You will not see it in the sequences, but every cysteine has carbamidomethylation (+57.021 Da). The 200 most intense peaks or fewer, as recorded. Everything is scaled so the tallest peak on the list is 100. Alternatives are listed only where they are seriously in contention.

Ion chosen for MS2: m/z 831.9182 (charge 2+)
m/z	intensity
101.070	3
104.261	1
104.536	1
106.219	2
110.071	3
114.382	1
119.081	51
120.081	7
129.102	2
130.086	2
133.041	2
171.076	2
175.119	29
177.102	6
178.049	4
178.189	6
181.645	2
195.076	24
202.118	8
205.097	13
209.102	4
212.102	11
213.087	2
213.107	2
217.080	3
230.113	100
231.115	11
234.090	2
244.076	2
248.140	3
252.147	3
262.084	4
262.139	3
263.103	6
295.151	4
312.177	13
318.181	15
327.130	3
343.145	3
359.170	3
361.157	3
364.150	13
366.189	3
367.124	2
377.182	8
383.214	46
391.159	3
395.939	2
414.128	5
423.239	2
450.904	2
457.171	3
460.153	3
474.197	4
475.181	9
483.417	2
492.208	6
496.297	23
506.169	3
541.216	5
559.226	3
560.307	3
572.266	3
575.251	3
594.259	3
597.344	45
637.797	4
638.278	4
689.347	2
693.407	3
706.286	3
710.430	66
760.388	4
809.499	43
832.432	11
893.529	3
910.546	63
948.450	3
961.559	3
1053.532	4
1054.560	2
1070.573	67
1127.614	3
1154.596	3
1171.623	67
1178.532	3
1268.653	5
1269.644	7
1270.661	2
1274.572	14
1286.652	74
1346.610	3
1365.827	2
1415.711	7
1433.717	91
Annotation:
- 175.12: y1
- 312.18: y2
- 383.21: y3
- 496.30: y4
- 597.34: y5
- 710.43: y6
- 809.50: y7
- 910.55: y8
- 1070.57: y9
- 1171.62: y10
- 1286.65: y11
- 1433.72: y12
- 230.11: b2
- 377.18: b3
- 492.21: b4
- 295.15: y2-NH3
- 366.19: y3-NH3
- 693.41: y6-NH3
- 1154.60: y10-NH3
- 1415.71: y12-H2O
- 212.10: b2-H2O
- 213.09: b2-NH3
- 359.17: b3-H2O
- 474.20: b4-H2O
- 475.18: b4-NH3
- 575.25: b5-H2O
- 202.12: a2
- 209.10: internal AH
- 217.08: internal DT
- 234.09: internal TC-CO
- 244.08: internal TC-H2O
- 262.08: internal TC
- 263.10: internal FD
- 364.15: internal FDT
- 391.16: internal QFD
- 101.07: Imm-Q
- 110.07: Imm-H
- 120.08: Imm-F
- 133.04: Imm-C(cam)
- 213.11: b2-H2O M+1
- 231.12: b2 M+1
Plausible peptides:
* TQFDTCTVLTIAHR (confidence 99%)
PTMs: only the fixed ones | Monoisotopic mass: 1661.8195 Da | Error: +1.4 ppm | Share of listed intensity explained: 76% | Bonds covered: 12 of 13 | Observed mass: 1661.822 Da | Residues whose order the peaks leave open: T1-Q2

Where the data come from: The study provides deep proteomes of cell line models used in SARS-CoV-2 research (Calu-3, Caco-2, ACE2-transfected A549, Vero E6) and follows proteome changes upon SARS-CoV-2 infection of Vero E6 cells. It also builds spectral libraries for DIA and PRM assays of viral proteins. The sample: material: cells. Protein digestion was performed with trypsin. Instrument for these spectra: Orbitrap Fusion Lumos.